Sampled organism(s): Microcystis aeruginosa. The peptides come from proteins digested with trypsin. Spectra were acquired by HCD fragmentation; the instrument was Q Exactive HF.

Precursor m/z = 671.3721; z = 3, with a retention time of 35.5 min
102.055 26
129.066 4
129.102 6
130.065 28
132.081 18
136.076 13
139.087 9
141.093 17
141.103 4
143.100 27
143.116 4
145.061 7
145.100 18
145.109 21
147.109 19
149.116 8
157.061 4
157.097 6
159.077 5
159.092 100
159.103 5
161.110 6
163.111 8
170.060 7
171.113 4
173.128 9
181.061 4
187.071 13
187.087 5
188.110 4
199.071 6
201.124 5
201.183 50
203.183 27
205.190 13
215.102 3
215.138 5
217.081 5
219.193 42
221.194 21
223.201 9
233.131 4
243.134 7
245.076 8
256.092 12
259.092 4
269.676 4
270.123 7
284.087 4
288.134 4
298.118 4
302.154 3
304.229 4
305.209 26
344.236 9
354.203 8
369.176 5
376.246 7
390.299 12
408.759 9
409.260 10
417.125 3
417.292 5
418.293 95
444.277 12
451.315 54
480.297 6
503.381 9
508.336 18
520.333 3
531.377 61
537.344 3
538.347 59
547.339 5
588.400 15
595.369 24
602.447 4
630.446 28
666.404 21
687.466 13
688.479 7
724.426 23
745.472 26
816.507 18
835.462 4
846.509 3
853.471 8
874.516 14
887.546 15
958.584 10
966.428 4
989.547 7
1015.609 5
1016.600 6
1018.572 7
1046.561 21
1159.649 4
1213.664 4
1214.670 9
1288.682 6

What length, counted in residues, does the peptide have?
A total of 12 residues.

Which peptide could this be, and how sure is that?
[iTRAQ8plex]-LLVDEN[Deamidated]GLEWSK[iTRAQ8plex]
ID confidence: 0.99

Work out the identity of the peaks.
{"102.055": "Imm-E", "159.092": "Imm-W", "269.676": "y2^2", "305.209": "tag ion", "354.203": "y3-NH3^2", "390.299": "a1", "417.125": "internal DEN[Deamidated]G", "418.293": "b1", "451.315": "y1", "503.381": "a2", "520.333": "y2-H2O", "531.377": "b2", "538.347": "y2", "602.447": "a3", "630.446": "b3", "724.426": "y3", "745.472": "b4", "835.462": "y4-H2O", "853.471": "y4", "874.516": "b5", "989.547": "b6", "1018.572": "a7", "1046.561": "b7", "1159.649": "b8", "1288.682": "b9"}

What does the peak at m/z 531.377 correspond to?
The signal at m/z 531.377 corresponds to b2, namely the first 2 residues (LL), charge 1+.

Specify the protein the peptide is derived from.
Alpha-1,4 glucan phosphorylase (MAE_20180, B0JXL3), residues 354 to 365.

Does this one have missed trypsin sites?
None present.